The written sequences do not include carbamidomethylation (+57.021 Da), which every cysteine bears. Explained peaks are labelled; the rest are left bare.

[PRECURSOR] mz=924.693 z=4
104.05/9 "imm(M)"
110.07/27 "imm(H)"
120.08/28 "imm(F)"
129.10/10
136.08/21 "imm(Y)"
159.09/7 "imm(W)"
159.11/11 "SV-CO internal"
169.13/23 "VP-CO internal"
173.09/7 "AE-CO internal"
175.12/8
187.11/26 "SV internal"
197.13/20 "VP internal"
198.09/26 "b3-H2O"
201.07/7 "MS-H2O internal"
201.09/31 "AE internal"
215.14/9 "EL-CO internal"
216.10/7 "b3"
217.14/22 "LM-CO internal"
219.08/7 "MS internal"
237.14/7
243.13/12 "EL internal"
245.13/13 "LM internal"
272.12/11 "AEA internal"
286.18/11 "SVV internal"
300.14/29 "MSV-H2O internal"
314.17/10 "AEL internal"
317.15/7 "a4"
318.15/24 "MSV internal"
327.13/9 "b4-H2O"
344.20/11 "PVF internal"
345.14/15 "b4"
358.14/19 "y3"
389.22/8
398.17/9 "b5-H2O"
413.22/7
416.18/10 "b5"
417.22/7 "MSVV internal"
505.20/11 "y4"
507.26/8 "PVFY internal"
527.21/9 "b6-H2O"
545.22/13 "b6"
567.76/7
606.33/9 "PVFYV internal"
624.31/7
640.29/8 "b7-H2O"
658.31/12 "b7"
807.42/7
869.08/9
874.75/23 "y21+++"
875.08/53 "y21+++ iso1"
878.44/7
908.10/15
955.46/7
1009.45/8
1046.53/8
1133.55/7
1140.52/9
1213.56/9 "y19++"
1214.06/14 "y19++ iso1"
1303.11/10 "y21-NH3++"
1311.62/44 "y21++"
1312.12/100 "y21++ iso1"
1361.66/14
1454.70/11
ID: GSAEAELMSVVPVFYVFHYLETGNHWNIFHSD
Estimated probability: 90%
Calculated mass: 3694.7191 Da
Source protein: Complement C5 (C5, P01031)
Residues: 1006-1037
Order not shown by the fragments: G1-A3, M8-V11, P12-V13, F14-I28, H30-D32

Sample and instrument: Sample source (organism): Homo sapiens. Conditions of this sample: material: blood plasma. Which fragmentation method? HCD.